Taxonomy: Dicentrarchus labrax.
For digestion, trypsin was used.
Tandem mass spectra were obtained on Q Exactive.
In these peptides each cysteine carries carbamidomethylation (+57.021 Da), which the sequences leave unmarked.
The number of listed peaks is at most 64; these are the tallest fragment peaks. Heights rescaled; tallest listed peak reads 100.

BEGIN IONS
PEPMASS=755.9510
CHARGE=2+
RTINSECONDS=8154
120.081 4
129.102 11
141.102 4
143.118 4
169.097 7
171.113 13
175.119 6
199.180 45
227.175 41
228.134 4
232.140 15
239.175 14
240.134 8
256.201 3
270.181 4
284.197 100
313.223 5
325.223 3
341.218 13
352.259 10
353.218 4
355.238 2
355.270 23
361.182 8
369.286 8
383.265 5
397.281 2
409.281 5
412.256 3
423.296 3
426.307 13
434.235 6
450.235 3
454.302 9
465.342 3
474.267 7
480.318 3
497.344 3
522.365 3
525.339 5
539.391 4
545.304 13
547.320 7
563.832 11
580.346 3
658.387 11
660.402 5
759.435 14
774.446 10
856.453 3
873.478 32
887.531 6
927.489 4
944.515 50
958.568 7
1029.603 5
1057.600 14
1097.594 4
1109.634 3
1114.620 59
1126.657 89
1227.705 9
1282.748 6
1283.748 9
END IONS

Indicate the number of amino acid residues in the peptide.
It has 15 residues.

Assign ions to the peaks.
y1 +R (175.119) | y2 +G (232.140) | y3 +E (361.182) | y4 +I (474.267) | y5 +A (545.304) | y6 +L (658.387) | y7 +T (759.435) | y8 +N (873.478) | y9 +A (944.515) | y10 +L (1057.600) | y11 +G (1114.620) | y12 +L (1227.705) | b2 +LG (171.113) | b3 +L (284.197) | b4 +L (397.281) | b5 +G (454.302) | y8-NH3 (856.453) | y9-NH3 (927.489) | y11-NH3 (1097.594) | a2 (143.118) | a3 (256.201) | a4 (369.286) | a5 (426.307) | internal GLLG (341.218)

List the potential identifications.
1. LGLLGLANTLAIEGR (99%)
Likely also present: LIGVPAALNLITTGR (2+), giving b2 (227.175) | b4 (383.265) | y4 (434.235) | b5 (480.318) | y5 (547.320) | y6 (660.402) | y7 (774.446) | y8 (887.531) | y9 (958.568) | y10 (1029.603) | y11 (1126.657) | y13 (1282.748)